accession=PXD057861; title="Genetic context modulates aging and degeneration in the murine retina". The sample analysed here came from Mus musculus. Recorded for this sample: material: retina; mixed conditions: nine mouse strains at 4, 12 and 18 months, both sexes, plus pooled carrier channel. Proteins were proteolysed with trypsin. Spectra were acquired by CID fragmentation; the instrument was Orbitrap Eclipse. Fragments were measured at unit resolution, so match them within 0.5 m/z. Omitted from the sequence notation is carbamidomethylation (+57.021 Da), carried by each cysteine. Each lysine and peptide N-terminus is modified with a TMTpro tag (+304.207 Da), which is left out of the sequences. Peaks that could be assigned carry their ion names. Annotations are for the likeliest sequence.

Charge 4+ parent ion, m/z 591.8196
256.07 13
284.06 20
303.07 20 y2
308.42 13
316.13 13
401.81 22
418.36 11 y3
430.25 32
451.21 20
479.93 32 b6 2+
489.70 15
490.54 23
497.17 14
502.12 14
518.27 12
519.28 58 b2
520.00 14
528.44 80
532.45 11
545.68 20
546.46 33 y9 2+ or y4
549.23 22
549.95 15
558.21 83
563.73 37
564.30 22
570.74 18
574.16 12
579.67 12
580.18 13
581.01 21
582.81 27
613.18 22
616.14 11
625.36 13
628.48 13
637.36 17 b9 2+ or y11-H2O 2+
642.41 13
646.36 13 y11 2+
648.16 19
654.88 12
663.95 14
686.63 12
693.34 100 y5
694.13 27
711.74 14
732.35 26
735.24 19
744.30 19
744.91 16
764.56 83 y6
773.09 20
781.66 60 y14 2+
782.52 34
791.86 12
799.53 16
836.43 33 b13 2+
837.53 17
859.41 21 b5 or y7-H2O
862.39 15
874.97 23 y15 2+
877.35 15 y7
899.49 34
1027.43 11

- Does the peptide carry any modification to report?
  No, none.

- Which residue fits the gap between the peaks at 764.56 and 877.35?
  The spacing comes out at 112.79. That corresponds to leucine or isoleucine (L/I), residue mass 113.08.

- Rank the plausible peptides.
  1. DVPWGVDSLITLAFQDQR [99%]

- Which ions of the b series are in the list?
  b2, b6 and b13.